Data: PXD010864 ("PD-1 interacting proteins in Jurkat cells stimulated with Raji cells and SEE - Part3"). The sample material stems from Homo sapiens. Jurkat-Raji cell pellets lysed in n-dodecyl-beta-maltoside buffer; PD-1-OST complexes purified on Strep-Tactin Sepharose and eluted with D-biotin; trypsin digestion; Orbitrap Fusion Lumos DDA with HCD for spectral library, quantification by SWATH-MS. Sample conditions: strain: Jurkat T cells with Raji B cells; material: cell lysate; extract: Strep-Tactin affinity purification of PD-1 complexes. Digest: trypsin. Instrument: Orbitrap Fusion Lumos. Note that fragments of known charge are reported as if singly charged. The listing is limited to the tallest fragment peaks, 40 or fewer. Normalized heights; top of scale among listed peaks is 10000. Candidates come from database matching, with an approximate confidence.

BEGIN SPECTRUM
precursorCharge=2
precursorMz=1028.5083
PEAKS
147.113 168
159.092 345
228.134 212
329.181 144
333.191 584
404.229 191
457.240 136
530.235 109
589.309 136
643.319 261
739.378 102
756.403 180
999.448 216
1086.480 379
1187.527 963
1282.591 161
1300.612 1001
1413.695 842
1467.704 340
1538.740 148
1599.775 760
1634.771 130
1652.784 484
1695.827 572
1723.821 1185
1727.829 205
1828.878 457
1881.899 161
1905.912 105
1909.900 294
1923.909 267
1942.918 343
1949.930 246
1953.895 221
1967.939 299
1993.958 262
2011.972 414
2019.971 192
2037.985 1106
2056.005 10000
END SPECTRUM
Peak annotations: 147.11 y1 +K, 333.19 y2 +W, 404.23 y3 +A, 589.31 y5 +AN, 999.45 y9, 1086.48 y10 +S, 1187.53 y11 +T, 1300.61 y12 +L, 1413.70 y13 +L, 1599.78 y14 +W, 1727.83 y15 +Q, 1828.88 y16 +T, 1942.92 y17 +N, 228.13 b2 +IN, 329.18 b3 +T, 457.24 b4 +Q, 643.32 b5 +W, 756.40 b6 +L, 1467.70 b13, 1538.74 b14 +A, 1652.78 b15 +N, 1723.82 b16 +A, 1909.90 b17 +W, 1282.59 y12-H2O, 739.38 b6-NH3, 1634.77 b15-H2O, 1695.83 a16, 1881.90 a17, 2056.01 p, 530.24 int. NTQW, 159.09 Imm-W
Top candidate: INTQWLLTSGTTEANAWK + a sodium ion in place of a proton (+21.982 Da) (site open) (90%)
Observed mass: 2055.002 Da